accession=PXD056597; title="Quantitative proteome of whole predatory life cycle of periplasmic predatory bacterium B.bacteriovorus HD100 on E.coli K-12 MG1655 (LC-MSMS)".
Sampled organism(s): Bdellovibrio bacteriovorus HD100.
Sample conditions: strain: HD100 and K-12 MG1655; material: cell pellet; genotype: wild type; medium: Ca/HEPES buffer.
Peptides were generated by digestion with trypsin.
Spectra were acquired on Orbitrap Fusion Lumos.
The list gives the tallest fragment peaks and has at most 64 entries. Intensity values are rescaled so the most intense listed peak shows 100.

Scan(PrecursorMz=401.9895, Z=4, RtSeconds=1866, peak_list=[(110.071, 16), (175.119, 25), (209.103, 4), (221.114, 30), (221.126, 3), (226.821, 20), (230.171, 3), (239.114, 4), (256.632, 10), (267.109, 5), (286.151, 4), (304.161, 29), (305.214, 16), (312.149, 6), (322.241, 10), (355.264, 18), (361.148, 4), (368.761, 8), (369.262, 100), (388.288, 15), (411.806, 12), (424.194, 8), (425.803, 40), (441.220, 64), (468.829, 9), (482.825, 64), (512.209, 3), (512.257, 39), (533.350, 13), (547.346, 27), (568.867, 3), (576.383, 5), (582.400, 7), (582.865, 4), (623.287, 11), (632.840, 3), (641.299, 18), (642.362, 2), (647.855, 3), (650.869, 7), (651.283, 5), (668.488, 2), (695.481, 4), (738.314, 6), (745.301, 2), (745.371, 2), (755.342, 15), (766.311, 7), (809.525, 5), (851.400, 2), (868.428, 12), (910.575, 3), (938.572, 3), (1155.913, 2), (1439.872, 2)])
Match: (+304.21)-K(+304.21)LNEAHER
Conf.: firm
Lower-ranked matches: none
Monoisotopic mass: 1603.9291 Da; Precursor error: -0.1 ppm; Explained intensity: 75%; Species: Bdellovibrio bacteriovorus; Order not shown by the fragments: none
Fragment matches:
| m/z | ion |
|---|---|
| 175.119 | y1+ |
| 304.161 | y2+ |
| 441.220 | y3+ |
| 221.114 | y3++ |
| 512.257 | y4+ |
| 256.632 | y4++ |
| 641.299 | y5+ |
| 755.342 | y6+ |
| 868.428 | y7+ |
| 369.262 | b1++ |
| 425.803 | b2++ |
| 482.825 | b3++ |
| 547.346 | b4++ |
| 582.865 | b5++ |
| 286.151 | y2-H2O+ |
| 424.194 | y3-NH3+ |
| 623.287 | y5-H2O+ |
| 312.149 | y5-H2O++ |
| 738.314 | y6-NH3+ |
| 851.400 | y7-NH3+ |
| 209.103 | internal AH |
| 239.114 | internal HE-CO |
| 267.109 | internal HE |
| 110.071 | imm. H |
| 305.214 | intact tag |